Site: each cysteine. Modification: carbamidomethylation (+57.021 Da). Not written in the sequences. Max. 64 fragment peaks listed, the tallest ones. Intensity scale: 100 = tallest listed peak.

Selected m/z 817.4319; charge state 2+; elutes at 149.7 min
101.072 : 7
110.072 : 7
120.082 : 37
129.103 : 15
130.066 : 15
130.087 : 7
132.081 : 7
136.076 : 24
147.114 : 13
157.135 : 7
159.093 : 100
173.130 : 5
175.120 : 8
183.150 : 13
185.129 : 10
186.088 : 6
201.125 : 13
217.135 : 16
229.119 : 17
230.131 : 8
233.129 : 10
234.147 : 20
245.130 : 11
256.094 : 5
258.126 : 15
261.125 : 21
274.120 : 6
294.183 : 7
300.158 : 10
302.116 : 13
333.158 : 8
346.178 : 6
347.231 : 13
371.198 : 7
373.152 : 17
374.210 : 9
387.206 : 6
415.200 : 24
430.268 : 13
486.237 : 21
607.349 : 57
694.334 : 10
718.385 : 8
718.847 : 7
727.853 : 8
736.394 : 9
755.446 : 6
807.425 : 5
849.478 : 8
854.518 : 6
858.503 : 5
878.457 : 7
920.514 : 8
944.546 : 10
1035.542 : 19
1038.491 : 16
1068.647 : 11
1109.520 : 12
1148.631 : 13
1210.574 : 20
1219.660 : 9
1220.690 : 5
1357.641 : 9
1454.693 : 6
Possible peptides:
#1 IDWALDALEPYISK | 99%
Mods: none; Chemical formula: C77H116N16O23; Calculated monoisotopic mass: 1632.8399 Da; Error: +5.7 ppm; Cleavages seen: 11 of 13; Protein: Superoxide dismutase (SOD3, A0A1D8PQH5); Protein's organism: Candida albicans; Measured neutral mass: 1632.849 Da; Stretches of unproven order: I1-D2, P10-Y11
Fragment annotation:
- 129.103: y1-H2O
- 130.087: y1-NH3
- 136.076: Imm-Y
- 147.114: y1
- 157.135: AL-CO internal
- 159.093: Imm-W
- 185.129: AL internal
- 201.125: a2
- 229.119: b2
- 230.131: WA-CO internal
- 233.129: PY-CO internal
- 234.147: y2
- 258.126: WA internal
- 261.125: PY internal
- 274.120: DW-CO internal
- 300.158: ALD internal
- 302.116: DW internal
- 347.231: y3
- 373.152: DWA internal
- 374.210: PYI internal
- 387.206: a3
- 415.200: b3
- 486.237: b4
- 607.349: y5
- 718.385: y6-H2O
- 736.394: y6
- 849.478: y7
- 920.514: y8
- 1035.542: y9
- 1148.631: y10
- 1219.660: y11

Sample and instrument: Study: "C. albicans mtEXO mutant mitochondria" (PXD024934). Source organism: Candida albicans. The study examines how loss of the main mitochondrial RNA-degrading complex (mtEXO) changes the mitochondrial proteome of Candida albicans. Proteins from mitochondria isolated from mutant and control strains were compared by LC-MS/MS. The sample: material: isolated mitochondria; extract: FASP trypsin digest. The proteins were cleaved with trypsin. Acquisition: HCD on LTQ Orbitrap Elite.